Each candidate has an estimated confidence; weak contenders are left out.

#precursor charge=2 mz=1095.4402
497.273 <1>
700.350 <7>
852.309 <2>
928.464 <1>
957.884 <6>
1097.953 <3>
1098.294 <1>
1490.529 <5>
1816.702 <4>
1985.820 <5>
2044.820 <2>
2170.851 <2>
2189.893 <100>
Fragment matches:
- y_7+, 700.350
- y_9+, 928.464
- b_14+, 1490.529
- b_18++, 957.884
- b_19+, 1985.820
- p+, 2189.893
Top candidate: GEDGAKDDEDDDDIPDLVAGE - 0.60

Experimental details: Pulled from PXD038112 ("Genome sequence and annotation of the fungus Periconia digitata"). Species of origin: Periconia digitata. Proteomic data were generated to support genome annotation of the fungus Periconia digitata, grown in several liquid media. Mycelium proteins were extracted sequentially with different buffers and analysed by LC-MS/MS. Conditions of this sample: strain: Y3 (CNCM I-4278); material: mycelium. The protease here was trypsin. For these measurements the instrument was timsTOF Pro.